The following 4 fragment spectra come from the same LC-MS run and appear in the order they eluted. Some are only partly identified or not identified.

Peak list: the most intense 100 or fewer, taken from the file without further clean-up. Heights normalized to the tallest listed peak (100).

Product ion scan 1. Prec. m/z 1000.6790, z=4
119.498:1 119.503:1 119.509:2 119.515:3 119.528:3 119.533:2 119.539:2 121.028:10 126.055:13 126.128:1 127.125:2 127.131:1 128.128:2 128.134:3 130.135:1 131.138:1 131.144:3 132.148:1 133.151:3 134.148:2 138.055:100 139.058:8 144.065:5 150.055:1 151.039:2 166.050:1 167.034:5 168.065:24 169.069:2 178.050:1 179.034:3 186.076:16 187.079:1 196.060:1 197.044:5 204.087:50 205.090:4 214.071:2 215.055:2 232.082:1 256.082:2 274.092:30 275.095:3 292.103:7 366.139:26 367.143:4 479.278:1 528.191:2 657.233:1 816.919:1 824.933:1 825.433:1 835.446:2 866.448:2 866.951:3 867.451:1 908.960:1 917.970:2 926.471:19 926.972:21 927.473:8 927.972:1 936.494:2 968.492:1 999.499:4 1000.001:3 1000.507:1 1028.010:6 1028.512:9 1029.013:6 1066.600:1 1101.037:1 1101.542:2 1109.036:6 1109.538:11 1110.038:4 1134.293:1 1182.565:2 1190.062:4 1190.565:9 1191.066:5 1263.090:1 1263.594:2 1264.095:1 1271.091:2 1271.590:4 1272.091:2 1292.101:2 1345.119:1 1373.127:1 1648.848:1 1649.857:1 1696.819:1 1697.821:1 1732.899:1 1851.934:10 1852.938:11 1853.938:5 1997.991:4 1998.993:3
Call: no confident match

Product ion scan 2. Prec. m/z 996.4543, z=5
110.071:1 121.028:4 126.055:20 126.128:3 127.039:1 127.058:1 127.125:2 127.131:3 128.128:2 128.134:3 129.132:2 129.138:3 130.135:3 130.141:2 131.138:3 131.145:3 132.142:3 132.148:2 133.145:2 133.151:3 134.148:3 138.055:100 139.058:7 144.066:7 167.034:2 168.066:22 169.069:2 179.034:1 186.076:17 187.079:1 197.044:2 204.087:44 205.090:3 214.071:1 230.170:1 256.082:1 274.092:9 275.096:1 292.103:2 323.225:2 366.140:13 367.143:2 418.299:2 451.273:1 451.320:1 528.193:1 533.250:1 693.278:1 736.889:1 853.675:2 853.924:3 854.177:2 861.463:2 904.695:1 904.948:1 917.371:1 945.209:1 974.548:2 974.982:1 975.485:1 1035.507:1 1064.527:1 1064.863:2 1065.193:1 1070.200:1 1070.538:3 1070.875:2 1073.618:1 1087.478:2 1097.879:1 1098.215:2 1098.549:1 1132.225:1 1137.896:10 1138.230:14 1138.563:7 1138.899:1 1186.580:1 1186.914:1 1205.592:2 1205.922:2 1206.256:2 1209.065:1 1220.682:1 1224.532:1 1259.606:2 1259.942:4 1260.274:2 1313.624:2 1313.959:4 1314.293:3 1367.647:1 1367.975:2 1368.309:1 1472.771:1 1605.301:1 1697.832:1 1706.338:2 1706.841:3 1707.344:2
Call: (+304.21)-IQGEEIVFHDLNLTAHGISHC(+57.02)PTC(+57.02)R with an N-glycan of about 1769 Da, composition not settled, taking the precursor as the M+1 isotope peak
ID confidence: 90%
Fragment ions:
HexNAc fragment oxonium	138.055
HexNAc oxonium	204.087
HexNAc-2H2O oxonium	168.066
HexNAc-H2O oxonium	186.076
Y1(3+) M+1	1138.230
HexHexNAc oxonium	366.140
Y1(3+)	1137.896
HexNAc fragment oxonium	144.066
Y1(3+) M+2	1138.563
HexNAc fragment oxonium M+1	139.058
Y3(3+) M+1	1259.942
Y4(3+) M+1	1313.959
Y1(2+) M+1	1706.841
reporter	127.131
reporter	126.128
reporter	133.151
reporter	128.134
reporter	134.148
HexNAc oxonium M+1	205.090
reporter	132.142
reporter	131.138
Y1(4+) M+1	853.924
reporter	130.135
reporter	129.138
Y4(3+) M+2	1314.293
reporter	131.145
Y0(3+) M+1	1070.538
reporter	133.145
Y2(3+) M+1	1205.922
Y1(2+)	1706.338
Y1(4+) M+2	854.177
reporter	127.125
reporter	129.132
reporter	130.141
y(9)	1087.478
reporter	128.128
Y1(4+)	853.675
reporter	132.148
Y4(3+)	1313.624
b(5)	861.463
Y3(3+) M+2	1260.274
HexHexNAc oxonium M+1	367.143
Y3(3+)	1259.606
Y1(2+) M+2	1707.344
Y2(3+)	1205.592
b(6)	974.548
HexNAc-2H2O oxonium M+1	169.069
Y2(3+) M+2	1206.256
Y0(3+) M+2	1070.875
b(1)	418.299
y(10)	1224.532
imm(H)	110.071
b(7)	1073.618
Y0(3+)	1070.200
Hex2HexNAc oxonium	528.193
y(7)	917.371
y(5)	693.278
b(8)	1220.682
HexNAc-H2O oxonium M+1	187.079
Y1(3+) M+3	1138.899

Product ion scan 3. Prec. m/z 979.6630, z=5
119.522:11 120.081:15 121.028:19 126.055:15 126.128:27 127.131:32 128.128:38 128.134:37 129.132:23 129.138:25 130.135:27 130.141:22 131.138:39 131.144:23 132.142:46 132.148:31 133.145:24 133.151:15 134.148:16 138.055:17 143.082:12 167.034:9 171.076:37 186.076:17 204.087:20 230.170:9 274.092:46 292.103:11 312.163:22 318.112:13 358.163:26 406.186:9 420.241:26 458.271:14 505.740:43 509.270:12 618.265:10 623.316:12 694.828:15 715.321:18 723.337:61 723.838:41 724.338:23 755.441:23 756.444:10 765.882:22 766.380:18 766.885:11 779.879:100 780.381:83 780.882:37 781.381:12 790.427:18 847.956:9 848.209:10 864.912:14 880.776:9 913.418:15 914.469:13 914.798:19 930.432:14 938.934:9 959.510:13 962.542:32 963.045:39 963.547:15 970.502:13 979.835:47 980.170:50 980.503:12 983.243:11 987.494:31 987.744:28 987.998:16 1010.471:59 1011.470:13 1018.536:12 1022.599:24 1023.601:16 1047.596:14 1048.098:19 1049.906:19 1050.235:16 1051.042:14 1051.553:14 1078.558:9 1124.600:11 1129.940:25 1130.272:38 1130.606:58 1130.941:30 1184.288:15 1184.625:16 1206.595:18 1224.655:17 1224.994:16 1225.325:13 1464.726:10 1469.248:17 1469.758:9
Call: (+304.21)-NLEEVEFC(+57.02)VEDK(+304.21)PGTHFTPVPPTPPDAC(+57.02)R with O-linked sugar of composition HexNAc1Hex1NeuAc2 (+947.323 Da); the site is not settled
ID confidence: 90%
Fragment ions:
y(9)	1010.471
reporter	132.142
NeuAc-H2O oxonium	274.092
y(9)(2+)	505.740
reporter	131.138
reporter	128.128
reporter	128.134
reporter	127.131
reporter	132.148
Y0(4+)	987.494
Y0(4+) M+1	987.744
reporter	126.128
reporter	130.135
y(6)(2+)	358.163
reporter	129.138
reporter	133.145
reporter	129.132
reporter	131.144
reporter	130.141
HexNAc oxonium	204.087
b(18)(3+) M+1	914.798
y(11)	1206.595
y(6)	715.321
b(4)	790.427
b(20)(2+)	1469.248
HexNAc fragment oxonium	138.055
HexNAc-H2O oxonium	186.076
reporter	134.148
Y0(4+) M+2	987.998
y(8)	913.418
imm(F)	120.081
reporter	133.151
b(12)(2+)	1051.042
b(12)(2+) M+1	1051.553
b(18)(3+)	914.469
y(9) M+1	1011.470
b(6)	1018.536
NeuAc oxonium	292.103
y(5)	618.265
b(17)(3+)	880.776
b(20)(2+) M+1	1469.758
y(3)	406.186

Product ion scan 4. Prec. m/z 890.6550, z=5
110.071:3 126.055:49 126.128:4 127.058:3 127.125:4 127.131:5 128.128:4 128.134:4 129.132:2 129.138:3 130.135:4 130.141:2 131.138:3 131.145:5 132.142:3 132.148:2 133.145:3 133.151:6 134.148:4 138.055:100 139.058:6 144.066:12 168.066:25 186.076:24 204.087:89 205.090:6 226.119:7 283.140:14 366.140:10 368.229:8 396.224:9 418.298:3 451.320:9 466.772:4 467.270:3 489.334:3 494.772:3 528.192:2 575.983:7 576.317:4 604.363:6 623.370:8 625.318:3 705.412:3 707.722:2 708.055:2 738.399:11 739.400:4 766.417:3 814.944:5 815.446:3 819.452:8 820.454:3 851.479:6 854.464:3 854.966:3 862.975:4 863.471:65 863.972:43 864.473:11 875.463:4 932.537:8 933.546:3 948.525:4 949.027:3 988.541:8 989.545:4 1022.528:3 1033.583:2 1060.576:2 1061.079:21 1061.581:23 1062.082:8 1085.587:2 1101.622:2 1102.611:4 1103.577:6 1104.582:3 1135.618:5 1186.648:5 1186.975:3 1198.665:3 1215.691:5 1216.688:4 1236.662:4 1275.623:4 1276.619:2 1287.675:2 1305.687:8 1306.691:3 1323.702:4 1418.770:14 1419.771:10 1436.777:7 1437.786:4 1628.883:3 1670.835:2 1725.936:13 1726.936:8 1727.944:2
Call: not identified

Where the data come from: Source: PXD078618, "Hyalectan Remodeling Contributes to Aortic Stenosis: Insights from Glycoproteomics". The origin of the sample is Homo sapiens. Glycoproteomic profiling of human aortic valve leaflets to study extracellular matrix and proteoglycan (hyalectan) remodeling in calcific aortic valve disease. Control valves from transplant donors were compared with noncalcified and calcified regions of diseased valves, multiplexed by TMTpro labelling with a pooled reference channel. Recorded for this sample: material: aortic valve leaflet; extract: guanidine HCl extract, glycopeptide enriched (HILIC-Z); multiplexed groups: control valve, noncalcified and calcified regions of diseased valve, pooled reference. Protein digestion was performed with trypsin. Setup: Orbitrap Ascend, HCD.